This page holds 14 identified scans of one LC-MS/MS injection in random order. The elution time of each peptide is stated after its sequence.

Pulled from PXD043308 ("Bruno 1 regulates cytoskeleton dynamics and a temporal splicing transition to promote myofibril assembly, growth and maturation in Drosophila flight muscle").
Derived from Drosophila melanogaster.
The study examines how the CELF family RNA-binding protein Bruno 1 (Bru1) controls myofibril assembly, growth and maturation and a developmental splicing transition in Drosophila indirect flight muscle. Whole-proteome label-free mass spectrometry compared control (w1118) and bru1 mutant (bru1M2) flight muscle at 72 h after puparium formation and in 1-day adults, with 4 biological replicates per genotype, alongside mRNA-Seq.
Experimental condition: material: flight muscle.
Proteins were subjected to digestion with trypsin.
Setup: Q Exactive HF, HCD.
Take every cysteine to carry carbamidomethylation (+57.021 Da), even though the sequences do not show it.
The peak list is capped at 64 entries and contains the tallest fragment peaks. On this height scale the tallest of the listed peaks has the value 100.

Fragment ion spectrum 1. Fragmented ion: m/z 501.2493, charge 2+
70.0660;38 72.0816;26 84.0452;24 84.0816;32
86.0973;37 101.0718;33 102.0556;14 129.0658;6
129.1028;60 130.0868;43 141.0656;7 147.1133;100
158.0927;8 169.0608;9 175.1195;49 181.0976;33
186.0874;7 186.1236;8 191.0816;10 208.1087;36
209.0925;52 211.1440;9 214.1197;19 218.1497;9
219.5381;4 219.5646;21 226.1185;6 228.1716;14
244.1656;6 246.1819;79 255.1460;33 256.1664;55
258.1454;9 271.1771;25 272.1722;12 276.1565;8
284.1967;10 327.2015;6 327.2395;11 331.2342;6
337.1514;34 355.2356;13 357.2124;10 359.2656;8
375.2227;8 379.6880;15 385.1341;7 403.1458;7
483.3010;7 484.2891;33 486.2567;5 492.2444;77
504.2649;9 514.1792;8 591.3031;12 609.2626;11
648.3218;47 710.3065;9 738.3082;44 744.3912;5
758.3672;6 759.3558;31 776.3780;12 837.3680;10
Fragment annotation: 147.1133 = y1 +K; 246.1819 = y2 +V; 375.2227 = y3 +E; 504.2649 = y4 +E; 591.3031 = y5 +S; 648.3218 = y6 +G; 776.3780 = y7 +Q; 226.1185 = b2 +QP; 129.1028 = y1-H2O; 130.0868 = y1-NH3; 228.1716 = y2-H2O; 357.2124 = y3-H2O; 486.2567 = y4-H2O; 758.3672 = y7-H2O; 759.3558 = y7-NH3; 379.6880 = y7-H2O²⁺; 208.1087 = b2-H2O; 209.0925 = b2-NH3; 337.1514 = b3-NH3; 609.2626 = b6-H2O; 738.3082 = b7-H2O; 837.3680 = b8-H2O; 101.0718 = a1; 492.2444 = p-H2O²⁺; 158.0927 = internal QG-CO; 186.0874 = internal QG; 403.1458 = internal GSEE; 70.0660 = Imm-P; 72.0816 = Imm-V; 84.0452 = Imm-E-H2O; 84.0816 = Imm-K-NH3; 102.0556 = Imm-E
Rank 1: QPQGSEEVK - near certain
Retention time: 19.4 min

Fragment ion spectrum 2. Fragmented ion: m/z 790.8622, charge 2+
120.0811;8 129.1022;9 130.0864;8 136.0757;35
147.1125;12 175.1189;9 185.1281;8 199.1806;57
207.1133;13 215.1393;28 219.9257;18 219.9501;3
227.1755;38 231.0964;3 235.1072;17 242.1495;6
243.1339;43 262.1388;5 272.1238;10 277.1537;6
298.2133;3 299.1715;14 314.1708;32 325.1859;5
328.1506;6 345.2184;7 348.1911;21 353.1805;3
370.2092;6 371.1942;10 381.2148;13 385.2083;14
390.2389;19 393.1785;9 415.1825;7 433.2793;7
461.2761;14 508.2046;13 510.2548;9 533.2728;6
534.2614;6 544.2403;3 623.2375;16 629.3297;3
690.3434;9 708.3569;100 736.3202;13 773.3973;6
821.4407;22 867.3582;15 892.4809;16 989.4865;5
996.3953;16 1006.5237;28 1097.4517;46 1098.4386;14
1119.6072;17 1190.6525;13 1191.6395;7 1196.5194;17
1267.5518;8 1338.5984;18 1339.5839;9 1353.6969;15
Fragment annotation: 147.1125 = y1 +K; 262.1388 = y2 +D; 393.1785 = y3 +M; 508.2046 = y4 +D; 623.2375 = y5 +D; 736.3202 = y6 +I; 867.3582 = y7 +M; 996.3953 = y8 +E; 1097.4517 = y9 +T; 1196.5194 = y10 +V; 1267.5518 = y11 +A; 1338.5984 = y12 +A; 243.1339 = b2 +IE; 314.1708 = b3 +A; 385.2083 = b4 +A; 129.1022 = y1-H2O; 130.0864 = y1-NH3; 215.1393 = a2; 242.1495 = internal AAV; 272.1238 = internal EAA; 371.1942 = internal EAAV
Rank 1: IEAAVTEMIDDMDK - near certain
Probable co-eluting peptide: IIYALNALPTESFK, charge 2, m/z 790.44; its peaks: 227.1755 = b2; 381.2148 = y3; 390.2389 = b3; 461.2761 = b4; 510.2548 = y4; 708.3569 = y6; 821.4407 = y7; 892.4809 = y8; 1006.5237 = y9; 1119.6072 = y10; 1353.6969 = y12
Retention time: 64.8 min

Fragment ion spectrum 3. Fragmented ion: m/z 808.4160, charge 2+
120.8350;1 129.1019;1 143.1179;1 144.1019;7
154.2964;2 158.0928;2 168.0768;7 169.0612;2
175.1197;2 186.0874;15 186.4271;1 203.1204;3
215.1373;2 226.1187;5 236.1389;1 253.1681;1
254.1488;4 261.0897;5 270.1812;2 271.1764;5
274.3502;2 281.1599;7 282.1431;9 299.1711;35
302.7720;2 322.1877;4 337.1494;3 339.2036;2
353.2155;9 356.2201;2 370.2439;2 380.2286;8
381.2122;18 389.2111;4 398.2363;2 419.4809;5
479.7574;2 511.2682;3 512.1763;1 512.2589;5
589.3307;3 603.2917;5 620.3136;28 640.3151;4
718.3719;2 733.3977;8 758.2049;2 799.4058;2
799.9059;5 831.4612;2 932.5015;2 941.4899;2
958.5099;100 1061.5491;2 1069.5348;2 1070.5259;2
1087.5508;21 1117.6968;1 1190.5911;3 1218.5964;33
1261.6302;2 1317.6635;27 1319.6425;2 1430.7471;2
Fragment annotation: 175.1197 = y1 +R; 322.1877 = y2 +F; 620.3136 = y5 +PSN; 733.3977 = y6 +L; 958.5099 = y8 +PQ; 479.7574 = y8²⁺; 1087.5508 = y9 +E; 1218.5964 = y10 +M; 1317.6635 = y11 +V; 1430.7471 = y12 +I; 186.0874 = b2 +QG; 299.1711 = b3 +I; 398.2363 = b4 +V; 603.2917 = y5-NH3; 941.4899 = y8-NH3; 1069.5348 = y9-H2O; 1070.5259 = y9-NH3; 168.0768 = b2-H2O; 169.0612 = b2-NH3; 281.1599 = b3-H2O; 282.1431 = b3-NH3; 380.2286 = b4-H2O; 381.2122 = b4-NH3; 511.2682 = b5-H2O; 512.2589 = b5-NH3; 640.3151 = b6-H2O; 158.0928 = a2; 271.1764 = a3; 370.2439 = a4; 799.4058 = p-H2O²⁺; 799.9059 = p-NH3²⁺; 226.1187 = internal PQ; 261.0897 = internal ME; 270.1812 = internal GIV; 339.2036 = internal PQL
Rank 1: QGIVMEPQLPSNFR - near certain
Retention time: 59.2 min

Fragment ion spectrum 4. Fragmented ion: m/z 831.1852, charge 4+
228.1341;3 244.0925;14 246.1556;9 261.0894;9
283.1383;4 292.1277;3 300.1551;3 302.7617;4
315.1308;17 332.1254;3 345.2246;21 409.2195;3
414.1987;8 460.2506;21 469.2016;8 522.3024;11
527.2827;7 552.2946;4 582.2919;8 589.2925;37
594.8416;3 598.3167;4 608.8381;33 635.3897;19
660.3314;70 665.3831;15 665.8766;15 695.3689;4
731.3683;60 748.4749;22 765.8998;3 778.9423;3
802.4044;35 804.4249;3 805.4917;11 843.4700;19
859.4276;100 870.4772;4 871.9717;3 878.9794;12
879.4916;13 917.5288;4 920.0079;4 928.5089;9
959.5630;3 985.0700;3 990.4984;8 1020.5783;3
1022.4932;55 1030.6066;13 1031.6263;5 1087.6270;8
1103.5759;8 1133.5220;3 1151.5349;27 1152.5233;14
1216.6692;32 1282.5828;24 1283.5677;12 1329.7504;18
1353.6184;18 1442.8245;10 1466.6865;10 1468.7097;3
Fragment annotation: 246.1556 = y2 +AR; 345.2246 = y3 +V; 460.2506 = y4 +D; 589.2925 = y5 +E; 660.3314 = y6 +A; 731.3683 = y7 +A; 802.4044 = y8 +A; 859.4276 = y9 +G; 1022.4932 = y10 +Y; 1151.5349 = y11 +E; 1282.5828 = y12 +M; 1353.6184 = y13 +A; 1466.6865 = y14 +L; 522.3024 = b5; 635.3897 = b6 +I; 748.4749 = b7 +I; 805.4917 = b8 +G; 959.5630 = b10 +PG; 1030.6066 = b11 +A; 1087.6270 = b12 +G; 1216.6692 = b13 +E; 608.8381 = b13²⁺; 1329.7504 = b14 +L; 665.3831 = b14²⁺; 1442.8245 = b15 +I; 778.9423 = b16²⁺ +N; 843.4700 = b17²⁺ +E; 878.9794 = b18²⁺ +A; 928.5089 = b19²⁺ +V; 985.0700 = b20²⁺ +L; 1020.5783 = b21²⁺ +A; 1133.5220 = y11-H2O; 870.4772 = b18-NH3²⁺; 920.0079 = b19-NH3²⁺; 228.1341 = internal IN; 244.0925 = internal NE; 261.0894 = internal ME; 283.1383 = internal GPGA; 292.1277 = internal YGA; 300.1551 = internal GEL; 315.1308 = internal NEA; 332.1254 = internal AME; 409.2195 = internal LGTH; 414.1987 = internal NEAV
Rank 1: ILGTHIIGPGAGELINEAVLAMEYGAAAEDVAR - near certain
Retention time: 88.6 min

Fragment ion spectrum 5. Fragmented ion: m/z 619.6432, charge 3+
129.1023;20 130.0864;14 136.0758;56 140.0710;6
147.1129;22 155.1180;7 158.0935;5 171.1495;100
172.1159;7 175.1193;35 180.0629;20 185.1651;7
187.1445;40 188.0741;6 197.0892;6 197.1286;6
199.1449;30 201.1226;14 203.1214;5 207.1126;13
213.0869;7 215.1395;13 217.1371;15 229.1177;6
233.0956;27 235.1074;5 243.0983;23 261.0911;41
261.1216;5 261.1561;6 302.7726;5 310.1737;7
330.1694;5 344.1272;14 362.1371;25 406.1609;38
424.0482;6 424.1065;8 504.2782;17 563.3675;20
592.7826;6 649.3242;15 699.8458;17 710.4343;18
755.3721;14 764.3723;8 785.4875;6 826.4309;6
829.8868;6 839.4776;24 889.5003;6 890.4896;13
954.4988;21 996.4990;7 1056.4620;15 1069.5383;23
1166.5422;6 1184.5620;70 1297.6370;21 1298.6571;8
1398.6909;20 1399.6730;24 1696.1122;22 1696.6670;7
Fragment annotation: 147.1129 = y1 +K; 563.3675 = y4 +FLR; 710.4343 = y5 +F; 839.4776 = y6 +E; 954.4988 = y7 +D; 1069.5383 = y8 +D; 1184.5620 = y9 +D; 592.7826 = y9²⁺; 1297.6370 = y10 +I; 649.3242 = y10²⁺; 1398.6909 = y11 +T; 699.8458 = y11²⁺; 764.3723 = y12²⁺ +E; 829.8868 = y13²⁺ +M; 199.1449 = b2 +VV; 129.1023 = y1-H2O; 130.0864 = y1-NH3; 1166.5422 = y9-H2O; 755.3721 = y12-H2O²⁺; 171.1495 = a2; 187.1445 = internal TI-CO; 197.1286 = internal TI-H2O; 201.1226 = internal ID-CO; 215.1395 = internal TI; 229.1177 = internal ID; 233.0956 = internal ME-CO; 261.0911 = internal ME; 344.1272 = internal MET-H2O; 362.1371 = internal MET
Rank 1: VVMETIDDDEFFLRK - near certain
Retention time: 60.7 min

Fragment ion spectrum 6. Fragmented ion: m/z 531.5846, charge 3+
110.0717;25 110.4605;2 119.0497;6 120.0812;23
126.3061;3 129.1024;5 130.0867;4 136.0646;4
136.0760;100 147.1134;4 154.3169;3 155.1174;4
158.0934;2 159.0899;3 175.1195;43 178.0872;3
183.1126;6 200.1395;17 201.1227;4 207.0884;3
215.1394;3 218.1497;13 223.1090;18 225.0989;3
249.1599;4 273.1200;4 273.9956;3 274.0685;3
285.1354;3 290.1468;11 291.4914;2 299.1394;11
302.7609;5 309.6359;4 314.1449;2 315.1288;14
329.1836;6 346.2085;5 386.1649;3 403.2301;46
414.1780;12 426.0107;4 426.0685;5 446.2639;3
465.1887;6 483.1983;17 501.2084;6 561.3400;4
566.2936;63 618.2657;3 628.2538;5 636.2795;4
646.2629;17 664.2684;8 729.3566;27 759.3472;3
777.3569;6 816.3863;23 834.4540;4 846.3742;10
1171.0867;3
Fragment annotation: 175.1195 = y1 +R; 290.1468 = y2 +D; 403.2301 = y3 +L; 566.2936 = y4 +Y; 729.3566 = y5 +Y; 816.3863 = y6 +S; 414.1780 = b3 +EFH; 501.2084 = b4 +S; 664.2684 = b5 +Y; 777.3569 = b6 +I; 158.0934 = y1-NH3; 273.1200 = y2-NH3; 483.1983 = b4-H2O; 646.2629 = b5-H2O; 759.3472 = b6-H2O; 846.3742 = b7-H2O; 636.2795 = a5; 183.1126 = internal IS-H2O; 201.1227 = internal IS; 207.0884 = internal HS-H2O; 225.0989 = internal HS; 285.1354 = internal FH; 110.0717 = Imm-H; 120.0812 = Imm-F; 136.0760 = Imm-Y
Rank 1: EFHSYISYYLDR - near certain
Retention time: 59.1 min

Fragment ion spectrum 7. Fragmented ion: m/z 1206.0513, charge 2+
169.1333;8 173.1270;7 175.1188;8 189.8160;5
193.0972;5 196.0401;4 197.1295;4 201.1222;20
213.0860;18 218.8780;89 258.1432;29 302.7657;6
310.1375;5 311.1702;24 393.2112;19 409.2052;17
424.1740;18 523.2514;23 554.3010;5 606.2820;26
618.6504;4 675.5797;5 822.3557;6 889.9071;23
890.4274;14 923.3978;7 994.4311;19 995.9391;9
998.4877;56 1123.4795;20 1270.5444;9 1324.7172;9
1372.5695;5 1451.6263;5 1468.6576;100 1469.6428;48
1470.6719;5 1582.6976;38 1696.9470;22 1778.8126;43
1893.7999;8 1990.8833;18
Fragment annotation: 175.1188 = y1 +R; 606.2820 = y4 +MYH; 822.3557 = y6 +TD; 923.3978 = y7 +T; 994.4311 = y8 +A; 1123.4795 = y9 +E; 1270.5444 = y10 +F; 1468.6576 = y12 +PT; 1582.6976 = y13 +N; 1778.8126 = y15 +PV; 889.9071 = y15²⁺; 1893.7999 = y16 +D; 1990.8833 = y17 +P; 995.9391 = y17²⁺; 201.1222 = b2 +SL; 258.1432 = b3 +G; 1451.6263 = y12-NH3; 1470.6719 = b14-H2O; 173.1270 = a2; 169.1333 = internal PV-CO; 197.1295 = internal PV; 213.0860 = internal PD; 310.1375 = internal PDP; 311.1702 = internal PVN; 409.2052 = internal PDPV; 523.2514 = internal PDPVN
Rank 1: SLGYPDPVNPTFEATTDMYHR - near certain
Retention time: 59.5 min

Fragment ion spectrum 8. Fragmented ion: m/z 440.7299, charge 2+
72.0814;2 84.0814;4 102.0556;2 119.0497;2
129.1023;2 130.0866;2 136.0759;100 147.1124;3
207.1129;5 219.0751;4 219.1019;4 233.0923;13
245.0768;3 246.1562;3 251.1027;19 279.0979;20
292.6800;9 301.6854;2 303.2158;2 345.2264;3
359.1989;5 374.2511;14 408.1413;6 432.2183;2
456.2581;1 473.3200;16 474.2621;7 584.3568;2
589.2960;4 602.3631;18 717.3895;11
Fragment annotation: 147.1124 = y1 +K; 303.2158 = y2 +R; 374.2511 = y3 +A; 473.3200 = y4 +V; 602.3631 = y5 +E; 301.6854 = y5²⁺; 717.3895 = y6 +D; 359.1989 = y6²⁺; 279.0979 = b2 +YD; 408.1413 = b3 +E; 129.1023 = y1-H2O; 130.0866 = y1-NH3; 584.3568 = y5-H2O; 292.6800 = y5-H2O²⁺; 251.1027 = a2; 432.2183 = p-NH3²⁺; 245.0768 = internal DE; 456.2581 = internal EVAR; 72.0814 = Imm-V; 84.0814 = Imm-K-NH3; 102.0556 = Imm-E; 136.0759 = Imm-Y
Rank 1: YDEVARK - near certain
Retention time: 19.4 min

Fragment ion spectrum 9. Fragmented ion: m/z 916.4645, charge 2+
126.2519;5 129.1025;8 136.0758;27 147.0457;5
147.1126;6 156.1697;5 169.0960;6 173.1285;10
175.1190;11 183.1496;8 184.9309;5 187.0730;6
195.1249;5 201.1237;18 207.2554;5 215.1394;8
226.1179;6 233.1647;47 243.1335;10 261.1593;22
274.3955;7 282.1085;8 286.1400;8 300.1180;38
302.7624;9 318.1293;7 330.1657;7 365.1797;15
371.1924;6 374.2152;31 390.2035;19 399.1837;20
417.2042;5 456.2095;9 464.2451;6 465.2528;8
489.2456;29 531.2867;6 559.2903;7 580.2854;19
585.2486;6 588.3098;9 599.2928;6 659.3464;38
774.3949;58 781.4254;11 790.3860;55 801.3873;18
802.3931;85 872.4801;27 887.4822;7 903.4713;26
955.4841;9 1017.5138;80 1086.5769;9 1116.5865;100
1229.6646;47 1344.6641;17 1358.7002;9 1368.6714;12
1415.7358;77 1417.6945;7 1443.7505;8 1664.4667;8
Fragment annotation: 175.1190 = y1 +R; 374.2152 = y3 +AQ; 489.2456 = y4 +D; 588.3098 = y5 +V; 659.3464 = y6 +A; 790.3860 = y7 +M; 903.4713 = y8 +L; 1017.5138 = y9 +N; 1116.5865 = y10 +V; 1229.6646 = y11 +I; 1358.7002 = y12 +E; 1415.7358 = y13 +G; 318.1293 = b3 +EST; 300.1180 = b3-H2O; 399.1837 = b4-H2O; 456.2095 = b5-H2O; 585.2486 = b6-H2O; 173.1285 = internal TV-CO; 187.0730 = internal GE; 201.1237 = internal TV; 215.1394 = internal EI-CO; 243.1335 = internal EI; 286.1400 = internal VGE
Rank 1: ESTVGEIVNLMAVDAQR - near certain
Retention time: 72.4 min

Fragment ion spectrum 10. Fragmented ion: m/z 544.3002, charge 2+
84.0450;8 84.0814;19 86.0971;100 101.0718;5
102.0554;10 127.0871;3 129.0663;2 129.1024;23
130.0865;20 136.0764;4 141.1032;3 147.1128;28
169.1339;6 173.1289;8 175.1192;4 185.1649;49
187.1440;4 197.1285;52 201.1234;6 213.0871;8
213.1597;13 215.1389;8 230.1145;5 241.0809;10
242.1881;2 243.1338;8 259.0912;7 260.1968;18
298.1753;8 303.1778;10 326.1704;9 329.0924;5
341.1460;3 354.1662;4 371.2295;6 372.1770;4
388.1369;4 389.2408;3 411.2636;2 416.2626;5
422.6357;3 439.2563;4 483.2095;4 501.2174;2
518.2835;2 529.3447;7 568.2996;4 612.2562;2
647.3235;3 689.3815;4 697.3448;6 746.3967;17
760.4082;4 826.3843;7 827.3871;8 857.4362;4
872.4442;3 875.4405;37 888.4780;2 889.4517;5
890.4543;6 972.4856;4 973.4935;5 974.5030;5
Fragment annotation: 175.1192 = y1 +R; 303.1778 = y3 +AG; 416.2626 = y4 +I; 529.3447 = y5 +L; 689.3815 = y6 +C; 746.3967 = y7 +G; 875.4405 = y8 +E; 974.5030 = y9 +V; 213.1597 = b2 +LV; 857.4362 = y8-H2O; 185.1649 = a2; 84.0450 = Imm-E-H2O; 86.0971 = Imm-L/I; 102.0554 = Imm-E
Rank 1: LVEGCLIAGR - near certain
Retention time: 45.1 min

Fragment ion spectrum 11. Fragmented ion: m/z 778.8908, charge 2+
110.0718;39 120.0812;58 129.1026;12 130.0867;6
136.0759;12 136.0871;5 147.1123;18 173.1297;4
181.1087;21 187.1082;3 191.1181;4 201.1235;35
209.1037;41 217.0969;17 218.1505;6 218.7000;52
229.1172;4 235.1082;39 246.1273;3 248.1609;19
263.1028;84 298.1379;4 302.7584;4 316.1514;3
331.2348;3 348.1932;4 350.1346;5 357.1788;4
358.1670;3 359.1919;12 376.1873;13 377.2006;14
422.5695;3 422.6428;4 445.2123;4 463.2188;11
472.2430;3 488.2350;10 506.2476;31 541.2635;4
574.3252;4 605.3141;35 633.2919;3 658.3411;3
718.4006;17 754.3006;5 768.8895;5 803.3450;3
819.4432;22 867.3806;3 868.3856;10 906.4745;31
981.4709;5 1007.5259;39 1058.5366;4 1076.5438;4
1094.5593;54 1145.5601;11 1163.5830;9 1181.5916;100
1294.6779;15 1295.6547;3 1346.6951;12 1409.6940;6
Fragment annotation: 147.1123 = y1 +K; 248.1609 = y2 +T; 377.2006 = y3 +E; 506.2476 = y4 +E; 605.3141 = y5 +V; 718.4006 = y6 +I; 819.4432 = y7 +T; 906.4745 = y8 +S; 1007.5259 = y9 +T; 1094.5593 = y10 +S; 1181.5916 = y11 +S; 1294.6779 = y12 +I; 1409.6940 = y13 +D; 263.1028 = b2 +FD; 376.1873 = b3 +I; 463.2188 = b4 +S; 129.1026 = y1-H2O; 130.0867 = y1-NH3; 359.1919 = y3-H2O; 488.2350 = y4-H2O; 1076.5438 = y10-H2O; 1163.5830 = y11-H2O; 445.2123 = b4-H2O; 633.2919 = b6-H2O; 235.1082 = a2; 348.1932 = a3; 173.1297 = internal IS-CO; 201.1235 = internal IS; 229.1172 = internal DI; 298.1379 = internal DIS-H2O; 316.1514 = internal DIS; 120.0812 = Imm-F
Rank 1: FDISSTSTIVEETK - near certain
Retention time: 56.4 min

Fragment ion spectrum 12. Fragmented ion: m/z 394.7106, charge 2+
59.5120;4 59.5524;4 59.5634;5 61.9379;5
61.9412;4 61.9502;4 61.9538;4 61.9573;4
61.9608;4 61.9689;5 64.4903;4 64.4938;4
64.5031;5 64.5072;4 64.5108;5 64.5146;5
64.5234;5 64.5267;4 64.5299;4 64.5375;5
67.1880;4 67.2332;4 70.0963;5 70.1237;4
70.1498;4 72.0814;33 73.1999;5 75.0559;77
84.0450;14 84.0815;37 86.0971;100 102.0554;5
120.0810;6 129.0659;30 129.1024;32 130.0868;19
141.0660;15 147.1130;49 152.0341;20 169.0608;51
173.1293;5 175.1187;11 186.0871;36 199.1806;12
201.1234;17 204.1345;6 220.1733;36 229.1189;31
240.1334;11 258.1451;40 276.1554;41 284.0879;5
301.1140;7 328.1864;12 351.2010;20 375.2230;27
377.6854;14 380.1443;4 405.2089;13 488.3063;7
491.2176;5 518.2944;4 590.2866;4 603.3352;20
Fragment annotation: 147.1130 = y1 +K; 276.1554 = y2 +E; 375.2230 = y3 +V; 488.3063 = y4 +L; 603.3352 = y5 +D; 186.0871 = b2 +GQ; 301.1140 = b3 +D; 129.1024 = y1-H2O; 130.0868 = y1-NH3; 258.1451 = y2-H2O; 169.0608 = b2-NH3; 284.0879 = b3-NH3; 201.1234 = internal DL-CO; 229.1189 = internal DL; 328.1864 = internal DLV; 72.0814 = Imm-V; 84.0450 = Imm-E-H2O; 84.0815 = Imm-K-NH3; 86.0971 = Imm-L/I; 102.0554 = Imm-E
Rank 1: GQDLVEK - near certain
Retention time: 23.2 min

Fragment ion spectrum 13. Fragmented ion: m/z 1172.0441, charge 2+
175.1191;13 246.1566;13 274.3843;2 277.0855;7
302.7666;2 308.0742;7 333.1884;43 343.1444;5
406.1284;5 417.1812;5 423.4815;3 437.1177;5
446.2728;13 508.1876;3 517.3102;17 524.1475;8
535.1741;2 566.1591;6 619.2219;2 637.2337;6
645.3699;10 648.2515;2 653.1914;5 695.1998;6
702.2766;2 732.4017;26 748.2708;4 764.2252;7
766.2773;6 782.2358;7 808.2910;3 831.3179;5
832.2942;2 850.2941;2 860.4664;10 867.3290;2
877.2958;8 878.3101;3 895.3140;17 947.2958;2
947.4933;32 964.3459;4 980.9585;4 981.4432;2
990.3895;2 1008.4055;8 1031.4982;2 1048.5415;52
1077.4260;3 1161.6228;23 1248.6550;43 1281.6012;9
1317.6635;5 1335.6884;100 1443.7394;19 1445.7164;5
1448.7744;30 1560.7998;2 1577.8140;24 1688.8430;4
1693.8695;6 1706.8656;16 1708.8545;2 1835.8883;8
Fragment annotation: 175.1191 = y1 +R; 246.1566 = y2 +A; 333.1884 = y3 +S; 446.2728 = y4 +I; 517.3102 = y5 +A; 645.3699 = y6 +Q; 732.4017 = y7 +S; 860.4664 = y8 +Q; 947.4933 = y9 +S; 1048.5415 = y10 +T; 1161.6228 = y11 +L; 1248.6550 = y12 +S; 1335.6884 = y13 +S; 1448.7744 = y14 +I; 1577.8140 = y15 +E; 1706.8656 = y16 +E; 1835.8883 = y17 +E; 508.1876 = b4; 637.2337 = b5 +E; 766.2773 = b6 +E; 895.3140 = b7 +E; 1008.4055 = b8 +I; 1560.7998 = y15-NH3; 1688.8430 = y16-H2O; 343.1444 = b3-H2O; 619.2219 = b5-H2O; 702.2766 = b6-CH4SO; 748.2708 = b6-H2O; 831.3179 = b7-CH4SO; 990.3895 = b8-H2O; 1077.4260 = b9-H2O; 867.3290 = a7; 277.0855 = internal M[Oxidation]E; 308.0742 = internal CM[Oxidation]; 406.1284 = internal M[Oxidation]EE; 437.1177 = internal CM[Oxidation]E; 524.1475 = internal SCM[Oxidation]E; 535.1741 = internal M[Oxidation]EEE; 566.1591 = internal CM[Oxidation]EE
Rank 1: LSCM[Oxidation]EEEISSLTSQSQAISAR - near certain
Retention time: 56.4 min

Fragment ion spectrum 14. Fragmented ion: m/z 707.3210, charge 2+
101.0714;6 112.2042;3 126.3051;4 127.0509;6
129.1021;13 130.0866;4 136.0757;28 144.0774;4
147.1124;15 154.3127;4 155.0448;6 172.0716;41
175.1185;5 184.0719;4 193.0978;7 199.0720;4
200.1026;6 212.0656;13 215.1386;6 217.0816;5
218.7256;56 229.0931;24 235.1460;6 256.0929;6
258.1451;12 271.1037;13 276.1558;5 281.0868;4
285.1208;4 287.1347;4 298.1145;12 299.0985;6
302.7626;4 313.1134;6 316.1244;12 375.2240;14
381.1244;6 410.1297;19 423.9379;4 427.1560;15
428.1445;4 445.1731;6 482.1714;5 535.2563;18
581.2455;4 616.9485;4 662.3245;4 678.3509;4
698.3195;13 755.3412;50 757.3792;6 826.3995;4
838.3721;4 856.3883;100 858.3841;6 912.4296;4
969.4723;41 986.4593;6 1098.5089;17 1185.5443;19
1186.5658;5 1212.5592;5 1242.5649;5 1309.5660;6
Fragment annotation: 147.1124 = y1 +K; 276.1558 = y2 +E; 375.2240 = y3 +V; 535.2563 = y4 +C; 698.3195 = y5 +Y; 755.3412 = y6 +G; 856.3883 = y7 +T; 969.4723 = y8 +I; 1098.5089 = y9 +E; 1185.5443 = y10 +S; 1242.5649 = y11 +G; 172.0716 = b2 +NG; 229.0931 = b3 +G; 316.1244 = b4 +S; 445.1731 = b5 +E; 129.1021 = y1-H2O; 130.0866 = y1-NH3; 258.1451 = y2-H2O; 838.3721 = y7-H2O; 155.0448 = b2-NH3; 212.0656 = b3-NH3; 298.1145 = b4-H2O; 299.0985 = b4-NH3; 427.1560 = b5-H2O; 428.1445 = b5-NH3; 144.0774 = a2; 199.0720 = internal SE-H2O; 215.1386 = internal IT; 217.0816 = internal SE; 381.1244 = internal GYC; 482.1714 = internal TGYC; 136.0757 = Imm-Y
Rank 1: NGGSEITGYCVEK - near certain
Retention time: 40.5 min